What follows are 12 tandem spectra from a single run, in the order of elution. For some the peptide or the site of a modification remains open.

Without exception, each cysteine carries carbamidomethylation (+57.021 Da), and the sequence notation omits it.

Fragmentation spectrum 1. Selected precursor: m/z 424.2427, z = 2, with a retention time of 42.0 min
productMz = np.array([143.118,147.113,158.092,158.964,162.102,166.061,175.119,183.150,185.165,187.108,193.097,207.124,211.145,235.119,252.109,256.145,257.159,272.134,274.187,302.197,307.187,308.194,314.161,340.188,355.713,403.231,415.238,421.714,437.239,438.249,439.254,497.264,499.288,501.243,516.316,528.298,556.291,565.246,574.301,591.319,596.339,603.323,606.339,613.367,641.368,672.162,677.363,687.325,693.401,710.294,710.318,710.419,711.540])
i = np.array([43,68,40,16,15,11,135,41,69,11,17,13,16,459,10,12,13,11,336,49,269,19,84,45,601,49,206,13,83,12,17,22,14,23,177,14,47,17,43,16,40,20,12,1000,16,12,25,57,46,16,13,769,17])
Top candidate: HPPLEVR (very high)
Modified residues: none
Matched intensity: 87%
Bond coverage: 6 of 6
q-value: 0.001
Source protein: Protease HtpX homolog (htpX, A0A150WFF2)
Protein positions: 284-290
Interpreted peaks: 158.09 is y1-NH3 | 175.12 is y1 | 183.15 is int. PL-CO | 207.12 is a2 | 211.15 is int. PL | 235.12 is b2 | 257.16 is y2-NH3 | 274.19 is y2 | 307.19 is y5^2 | 308.19 is int. PPL | 314.16 is b3-H2O | 340.19 is int. PLE | 355.71 is y6^2 | 403.23 is y3 | 415.24 is parent-H2O^2 | 437.24 is int. PPLE | 439.25 is int. PLEV | 499.29 is y4-NH3 | 516.32 is y4 | 556.29 is b5-H2O | 574.30 is b5 | 596.34 is y5-NH3 | 613.37 is y5 | 710.42 is y6

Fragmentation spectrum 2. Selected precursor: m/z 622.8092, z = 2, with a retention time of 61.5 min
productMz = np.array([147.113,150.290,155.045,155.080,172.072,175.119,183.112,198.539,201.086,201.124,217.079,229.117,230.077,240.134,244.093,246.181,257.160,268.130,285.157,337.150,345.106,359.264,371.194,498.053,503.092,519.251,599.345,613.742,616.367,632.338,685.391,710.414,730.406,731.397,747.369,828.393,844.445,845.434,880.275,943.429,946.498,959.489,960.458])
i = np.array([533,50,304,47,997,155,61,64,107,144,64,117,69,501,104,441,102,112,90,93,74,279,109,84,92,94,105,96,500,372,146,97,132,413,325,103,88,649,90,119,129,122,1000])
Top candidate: GNLDNN[+0.9840]QELVK (low) or GNLDN[+0.9840]NQELVK (very low)
Source protein: Isocitrate dehydrogenase [NADP] (B9G79_01070, A0A1Z3N448)
Protein positions: 343-353
Interpreted peaks (first sequence): 147.11 is y1 | 155.05 is b2-NH3 | 172.07 is b2 | 201.12 is int. LD-CO | 229.12 is int. LD | 230.08 is int. DN | 244.09 is int. N[+0.9840]Q | 246.18 is y2 | 257.16 is a3 | 268.13 is b3-NH3 | 285.16 is b3 | 345.11 is int. DNN[+0.9840] | 359.26 is y3 | 371.19 is int. QEL | 599.35 is y5-NH3 | 616.37 is y5 | 731.40 is y6 | 845.43 is y7 | 943.43 is y8-NH3 | 960.46 is y8

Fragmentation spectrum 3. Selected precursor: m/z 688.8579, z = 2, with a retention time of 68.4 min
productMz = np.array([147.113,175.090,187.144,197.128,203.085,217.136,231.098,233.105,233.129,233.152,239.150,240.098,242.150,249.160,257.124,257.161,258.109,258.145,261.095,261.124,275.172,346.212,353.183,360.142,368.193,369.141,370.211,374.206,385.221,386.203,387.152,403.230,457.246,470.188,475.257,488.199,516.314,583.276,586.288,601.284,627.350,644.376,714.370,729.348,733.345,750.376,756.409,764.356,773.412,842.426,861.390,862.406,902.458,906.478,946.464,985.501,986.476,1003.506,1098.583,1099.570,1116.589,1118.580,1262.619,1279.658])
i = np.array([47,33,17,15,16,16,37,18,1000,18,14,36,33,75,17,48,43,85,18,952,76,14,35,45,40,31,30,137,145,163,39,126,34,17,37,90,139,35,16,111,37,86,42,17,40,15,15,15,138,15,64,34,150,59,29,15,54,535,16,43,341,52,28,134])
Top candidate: PYLTEEQIQQK (low) or PYITEEQIQQK (low)
Interpreted peaks (first sequence): 147.11 is y1 | 231.10 is int. TE | 233.13 is a2 | 240.10 is int. EQ-H2O | 242.15 is int. QI | 257.12 is int. QQ | 257.16 is y2-H2O | 258.11 is int. EQ | 258.15 is y2-NH3 | 261.12 is b2 | 275.17 is y2 | 346.21 is a3 | 360.14 is int. TEE | 369.14 is int. EEQ-H2O | 370.21 is int. QIQ | 374.21 is b3 | 385.22 is y3-H2O | 386.20 is y3-NH3 | 387.15 is int. EEQ | 403.23 is y3 | 457.25 is b4-H2O | 475.26 is b4 | 488.20 is int. TEEQ | 516.31 is y4 | 586.29 is b5-H2O | 627.35 is y5-NH3 | 644.38 is y5 | 733.35 is b6 | 773.41 is y6 | 902.46 is y7 | 985.50 is y8-H2O | 986.48 is y8-NH3 | 1003.51 is y8 | 1098.58 is y9-H2O | 1099.57 is y9-NH3 | 1116.59 is y9 | 1262.62 is y10-NH3 | 1279.66 is y10

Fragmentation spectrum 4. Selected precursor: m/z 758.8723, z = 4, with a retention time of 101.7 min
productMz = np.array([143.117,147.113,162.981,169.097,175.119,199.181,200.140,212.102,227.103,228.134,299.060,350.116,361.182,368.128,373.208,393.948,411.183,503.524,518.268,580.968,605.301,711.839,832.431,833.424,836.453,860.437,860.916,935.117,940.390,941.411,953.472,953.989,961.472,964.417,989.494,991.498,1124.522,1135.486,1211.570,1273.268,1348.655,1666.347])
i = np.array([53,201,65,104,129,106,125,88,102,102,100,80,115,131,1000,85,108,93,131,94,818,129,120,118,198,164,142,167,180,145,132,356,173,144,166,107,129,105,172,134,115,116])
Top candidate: VQGGSHDMGAIASVLNLHHQDDAGFVPEK via the M+3 peak (high)
Modified residues: none
Matched intensity: 36%
Bond coverage: 7 of 28
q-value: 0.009
Source protein: Uncharacterized protein (B9G79_10575, A0A1Z3N978)
Protein positions: 440-468
Interpreted peaks: 147.11 is y1 | 200.14 is a2 | 228.13 is b2 | 373.21 is y3 | 860.44 is y15^2 | 940.39 is b10 | 953.47 is y17^2 | 953.99 is b19-H2O^2 | 1124.52 is b12 | 1211.57 is b13

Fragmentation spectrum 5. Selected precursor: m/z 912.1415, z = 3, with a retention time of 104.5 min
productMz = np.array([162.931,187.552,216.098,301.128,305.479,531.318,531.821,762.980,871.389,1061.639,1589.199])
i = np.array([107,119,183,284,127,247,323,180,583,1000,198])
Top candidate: YHQQWQPDVLYVDPPGPKPEVLK via the M+1 peak (low)
Interpreted peaks: 301.13 is b2 | 531.32 is y10^2 | 531.82 is y10^2 iso1 | 871.39 is b6 | 1061.64 is y10

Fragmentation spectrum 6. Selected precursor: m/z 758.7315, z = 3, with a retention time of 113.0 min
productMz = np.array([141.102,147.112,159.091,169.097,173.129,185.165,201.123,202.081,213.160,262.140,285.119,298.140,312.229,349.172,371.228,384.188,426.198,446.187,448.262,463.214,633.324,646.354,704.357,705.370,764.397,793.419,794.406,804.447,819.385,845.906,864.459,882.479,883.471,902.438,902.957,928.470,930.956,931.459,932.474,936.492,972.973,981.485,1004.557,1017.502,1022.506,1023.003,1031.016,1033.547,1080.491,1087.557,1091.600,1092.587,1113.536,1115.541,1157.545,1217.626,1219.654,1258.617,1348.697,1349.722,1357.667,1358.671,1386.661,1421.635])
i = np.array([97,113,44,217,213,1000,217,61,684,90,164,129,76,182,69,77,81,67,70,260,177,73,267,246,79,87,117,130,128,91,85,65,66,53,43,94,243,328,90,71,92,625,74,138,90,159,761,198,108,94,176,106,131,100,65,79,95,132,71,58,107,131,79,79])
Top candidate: VIVTGLIRPEDFNDAGINSDK via the M+1 peak (very high)
Modified residues: none
Matched intensity: 62%
Bond coverage: 15 of 20
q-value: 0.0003
Source protein: Flagellar biosynthesis protein FlgH (B9G79_15705, A0A1Z3NBR5)
Protein positions: 212-232
Interpreted peaks: 147.11 is y1 | 173.13 is int. VT-CO | 185.17 is a2 | 201.12 is int. VT | 202.08 is int. NS | 213.16 is b2 | 262.14 is y2 | 312.23 is b3 | 349.17 is y3 | 371.23 is int. IVTG | 446.19 is y4-NH3 | 463.21 is y4 | 633.32 is y6 | 704.36 is y7 | 819.39 is y8 | 845.91 is y15^2 | 902.44 is y16^2 | 930.96 is y17^2 | 931.46 is y17^2 iso1 | 972.97 is y18-NH3^2 | 981.49 is y18^2 | 1022.51 is y19-NH3^2 | 1023.00 is y19-NH3^2 iso1 | 1031.02 is y19^2 | 1080.49 is y10 | 1087.56 is y20^2 | 1421.64 is y13

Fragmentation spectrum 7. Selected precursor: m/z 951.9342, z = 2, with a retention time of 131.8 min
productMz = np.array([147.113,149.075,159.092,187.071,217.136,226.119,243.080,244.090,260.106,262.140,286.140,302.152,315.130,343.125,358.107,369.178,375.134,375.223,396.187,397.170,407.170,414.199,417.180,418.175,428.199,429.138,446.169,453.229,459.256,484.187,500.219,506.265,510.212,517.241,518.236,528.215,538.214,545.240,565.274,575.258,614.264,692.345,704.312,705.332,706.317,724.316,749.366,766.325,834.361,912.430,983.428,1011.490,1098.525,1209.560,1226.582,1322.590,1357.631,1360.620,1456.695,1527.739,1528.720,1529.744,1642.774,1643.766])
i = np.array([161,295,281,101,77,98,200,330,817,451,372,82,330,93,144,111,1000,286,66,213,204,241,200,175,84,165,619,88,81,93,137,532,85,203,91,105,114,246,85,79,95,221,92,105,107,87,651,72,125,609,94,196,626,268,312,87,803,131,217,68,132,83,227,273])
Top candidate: MQDAVMQSVYGWMIDK via the M+1 peak (very high)
Modified residues: none
Matched intensity: 80%
Bond coverage: 14 of 15
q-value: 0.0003
Source protein: Uncharacterized protein (B9G79_04000, A0A1Z3N5P7)
Protein positions: 370-385
Interpreted peaks: 147.11 is y1 | 159.09 is immonium W | 187.07 is int. DA | 243.08 is b2-NH3 | 244.09 is int. QD | 260.11 is b2 | 262.14 is y2 | 286.14 is int. DAV | 302.15 is int. AVM | 315.13 is int. QDA | 358.11 is b3-NH3 | 375.13 is b3 | 375.22 is y3 | 407.17 is int. YGW | 414.20 is int. QDAV | 417.18 is int. DAVM | 418.18 is a4 | 429.14 is b4-NH3 | 446.17 is b4 | 506.27 is y4 | 517.24 is a5 | 528.22 is b5-NH3 | 538.21 is int. YGWM | 545.24 is b5 | 692.35 is y5 | 749.37 is y6 | 912.43 is y7 | 1011.49 is y8 | 1098.53 is y9 | 1209.56 is y10-NH3 | 1226.58 is y10 | 1357.63 is y11 | 1456.70 is y12 | 1527.74 is y13 | 1642.77 is y14 | 1643.77 is y14 iso1

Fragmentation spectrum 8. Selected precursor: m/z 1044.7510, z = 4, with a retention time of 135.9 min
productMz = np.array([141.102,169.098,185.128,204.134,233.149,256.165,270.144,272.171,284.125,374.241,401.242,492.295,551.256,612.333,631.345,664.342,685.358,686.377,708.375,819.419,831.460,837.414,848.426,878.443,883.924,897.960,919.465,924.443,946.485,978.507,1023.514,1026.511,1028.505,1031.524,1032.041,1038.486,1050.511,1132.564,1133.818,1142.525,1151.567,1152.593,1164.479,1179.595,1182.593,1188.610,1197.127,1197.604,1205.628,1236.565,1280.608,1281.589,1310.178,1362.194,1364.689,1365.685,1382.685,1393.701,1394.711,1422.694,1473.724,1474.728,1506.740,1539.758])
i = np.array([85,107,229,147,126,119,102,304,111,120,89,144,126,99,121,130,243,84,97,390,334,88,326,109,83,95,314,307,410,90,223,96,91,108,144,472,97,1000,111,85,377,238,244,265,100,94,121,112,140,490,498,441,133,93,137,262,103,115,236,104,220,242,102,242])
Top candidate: ANDTGEEYNGLPALATDENRLDATAVGGNIWDSLEQGLGK via the M+1 peak (low)
Interpreted peaks: 204.13 is y2 | 256.17 is int. ALA | 374.24 is y4 | 631.35 is y6 | 831.46 is y8 | 946.49 is y9 | 1132.56 is y10 | 1164.48 is b11 | 1365.69 is y26^2 | 1473.72 is y14 | 1474.73 is y14 iso1

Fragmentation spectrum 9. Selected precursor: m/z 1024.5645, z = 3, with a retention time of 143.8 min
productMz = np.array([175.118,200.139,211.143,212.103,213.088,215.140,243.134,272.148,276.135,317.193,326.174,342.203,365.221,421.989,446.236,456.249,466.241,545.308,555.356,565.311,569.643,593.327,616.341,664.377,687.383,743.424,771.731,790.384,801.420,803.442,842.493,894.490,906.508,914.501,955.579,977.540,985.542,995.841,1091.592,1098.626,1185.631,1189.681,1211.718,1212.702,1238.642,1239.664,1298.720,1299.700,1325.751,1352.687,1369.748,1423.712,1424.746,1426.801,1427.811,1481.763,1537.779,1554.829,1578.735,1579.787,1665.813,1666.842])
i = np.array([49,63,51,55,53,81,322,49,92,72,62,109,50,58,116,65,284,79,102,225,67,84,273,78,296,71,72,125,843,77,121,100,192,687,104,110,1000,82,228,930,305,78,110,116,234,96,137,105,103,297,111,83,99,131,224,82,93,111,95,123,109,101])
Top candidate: KIAEITSVIDDIAFQTNLLALNAAVEAAR via the M+1 peak (very high)
Modified residues: none
Matched intensity: 62%
Bond coverage: 21 of 28
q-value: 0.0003
Source protein: Mcp protein (mcp, Q6MPC5)
Protein positions: 318-346
Interpreted peaks: 175.12 is y1 | 215.14 is int. IT | 243.13 is int. EI | 276.14 is int. FQ | 317.19 is y3 | 446.24 is y4 | 545.31 is y5 | 555.36 is b5 | 593.33 is b11^2 | 616.34 is y6 | 687.38 is y7 | 743.42 is b7 | 801.42 is y8 | 842.49 is b8 | 914.50 is y9 | 955.58 is b9 | 985.54 is y10 | 1098.63 is y11 | 1185.63 is b11 | 1211.72 is y12 | 1298.72 is b12 | 1325.75 is y13 | 1369.75 is b13 | 1426.80 is y14 | 1427.81 is y14 iso1 | 1554.83 is y15

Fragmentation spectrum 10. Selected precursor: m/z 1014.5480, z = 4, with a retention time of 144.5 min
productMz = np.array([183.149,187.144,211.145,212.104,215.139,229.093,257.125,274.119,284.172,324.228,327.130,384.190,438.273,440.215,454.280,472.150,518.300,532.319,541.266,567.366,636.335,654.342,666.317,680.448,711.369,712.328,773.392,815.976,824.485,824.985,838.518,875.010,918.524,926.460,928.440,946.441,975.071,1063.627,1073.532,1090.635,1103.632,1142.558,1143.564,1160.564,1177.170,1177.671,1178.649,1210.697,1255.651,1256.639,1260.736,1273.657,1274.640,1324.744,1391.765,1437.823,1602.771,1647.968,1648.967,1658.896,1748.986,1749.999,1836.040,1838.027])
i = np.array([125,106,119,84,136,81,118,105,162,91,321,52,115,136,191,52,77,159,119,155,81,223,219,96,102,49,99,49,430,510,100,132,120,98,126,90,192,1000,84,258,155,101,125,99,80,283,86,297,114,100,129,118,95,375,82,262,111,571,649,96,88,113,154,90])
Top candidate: ITPNDLGGGTFSITNGGVFGSLLSTPILNFPQSAILGLHK via the M+1 peak (moderate) or ITPNDLGGGTFSITN[+0.9840]GGVFGSLLSTPILNFPQSAILGLHK (very low)
Source protein: Dihydrolipoyllysine-residue succinyltransferase component of 2-oxoglutarate dehydrogenase complex (B9G79_05645, A0A1Z3N6M0)
Protein positions: 319-358
Interpreted peaks (first sequence): 183.15 is int. PI-CO | 187.14 is a2 | 211.15 is int. PI | 212.10 is int. PN | 215.14 is b2 | 229.09 is int. NGG | 284.17 is y2 | 324.23 is int. PIL | 327.13 is int. PND | 384.19 is int. PQSA | 438.27 is int. PILN | 440.22 is int. PNDL | 454.28 is y4 | 532.32 is y10^2 | 541.27 is b5 | 567.37 is y5 | 636.34 is b6-H2O | 654.34 is b6 | 680.45 is y6 | 711.37 is b7 | 815.98 is y15-NH3^2 | 824.49 is y15^2 | 824.99 is y15^2 iso1 | 838.52 is y8 | 875.01 is y16^2 | 918.52 is y17^2 | 926.46 is b10 | 975.07 is y18^2 | 1063.63 is y10 | 1073.53 is b11 | 1103.63 is y21^2 | 1142.56 is b12-H2O | 1143.56 is b12-H2O iso1 | 1160.56 is b12 | 1177.17 is y22^2 | 1177.67 is y22^2 iso1 | 1210.70 is y11 | 1255.65 is b13-H2O | 1273.66 is b13 | 1324.74 is y12 | 1437.82 is y13 | 1602.77 is b17 | 1647.97 is y15 | 1648.97 is y15 iso1 | 1836.04 is y17

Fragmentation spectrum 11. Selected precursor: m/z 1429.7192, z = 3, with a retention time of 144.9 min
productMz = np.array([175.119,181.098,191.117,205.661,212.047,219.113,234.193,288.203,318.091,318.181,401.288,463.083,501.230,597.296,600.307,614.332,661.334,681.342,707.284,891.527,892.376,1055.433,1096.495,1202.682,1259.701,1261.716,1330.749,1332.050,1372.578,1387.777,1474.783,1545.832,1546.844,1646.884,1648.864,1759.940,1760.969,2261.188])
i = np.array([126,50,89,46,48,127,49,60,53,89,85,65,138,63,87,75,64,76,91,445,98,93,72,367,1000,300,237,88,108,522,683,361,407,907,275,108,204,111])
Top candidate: AFVPTYTEDANYQNQLAVTDGNLITASGAGPVDFTLELLR via the M+2 peak (moderate)
Interpreted peaks: 175.12 is y1 | 191.12 is a2 | 219.11 is b2 | 288.20 is y2 | 318.18 is b3 | 401.29 is y3 | 661.33 is b6-H2O | 891.53 is y7 | 1202.68 is y10 | 1259.70 is y11 | 1330.75 is y12 | 1387.78 is y13 | 1474.78 is y14 | 1545.83 is y15 | 1546.84 is y15 iso1 | 1646.88 is y16 | 1759.94 is y17

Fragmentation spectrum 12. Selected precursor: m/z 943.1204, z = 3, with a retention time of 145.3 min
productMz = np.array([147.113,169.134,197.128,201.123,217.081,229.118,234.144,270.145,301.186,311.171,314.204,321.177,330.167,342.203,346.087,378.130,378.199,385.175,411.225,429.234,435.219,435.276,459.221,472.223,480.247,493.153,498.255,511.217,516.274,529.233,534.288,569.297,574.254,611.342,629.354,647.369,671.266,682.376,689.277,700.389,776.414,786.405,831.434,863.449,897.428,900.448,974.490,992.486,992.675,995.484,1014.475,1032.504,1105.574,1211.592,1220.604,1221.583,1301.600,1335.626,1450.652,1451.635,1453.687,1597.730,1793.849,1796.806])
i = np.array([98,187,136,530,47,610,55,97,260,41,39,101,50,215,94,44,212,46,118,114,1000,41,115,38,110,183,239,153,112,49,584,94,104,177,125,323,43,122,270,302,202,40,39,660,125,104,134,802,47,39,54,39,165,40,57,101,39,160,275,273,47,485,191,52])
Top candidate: DLISSLAMSNPVFDDDIESEIVGGSSK via the M+2 peak (very high)
Modified residues: none
Matched intensity: 85%
Bond coverage: 22 of 26
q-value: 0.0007
Source protein: Two-component system response regulator (B9G79_11315, A0A1Z3N9F3)
Protein positions: 128-154
Interpreted peaks: 147.11 is y1 | 169.13 is int. PV-CO | 197.13 is int. PV | 201.12 is a2 | 217.08 is int. ES | 229.12 is b2 | 234.14 is y2 | 311.17 is int. NPV | 314.20 is a3 | 321.18 is y3 | 330.17 is int. IES | 342.20 is b3 | 346.09 is int. DDD | 378.13 is int. FDD | 378.20 is y4 | 411.23 is b4-H2O | 429.23 is b4 | 435.22 is y5 | 459.22 is int. PVFD | 493.15 is int. FDDD | 498.26 is b5-H2O | 534.29 is y6 | 574.25 is int. PVFDD | 611.34 is b6-H2O | 629.35 is b6 | 647.37 is y7 | 682.38 is b7-H2O | 689.28 is int. PVFDDD | 700.39 is b7 | 776.41 is y8 | 831.43 is b8 | 863.45 is y9 | 897.43 is y17^2 | 900.45 is b9-H2O | 974.49 is y10-H2O | 992.49 is y10 | 1032.50 is b10 | 1105.57 is y11 | 1211.59 is b12-NH3 | 1220.60 is y12 | 1335.63 is y13 | 1450.65 is y14 | 1597.73 is y15 | 1793.85 is y17

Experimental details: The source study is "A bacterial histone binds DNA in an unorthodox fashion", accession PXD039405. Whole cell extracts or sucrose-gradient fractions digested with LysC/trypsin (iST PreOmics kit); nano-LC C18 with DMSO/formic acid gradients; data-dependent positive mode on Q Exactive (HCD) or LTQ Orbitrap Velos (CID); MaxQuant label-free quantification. Experimental condition: organism: Bdellovibrio bacteriovorus; material: cells; extract: whole cell extract; method: Q Exactive, HCD, 120 min gradient. The protease used was trypsin. The method of fragmentation was HCD.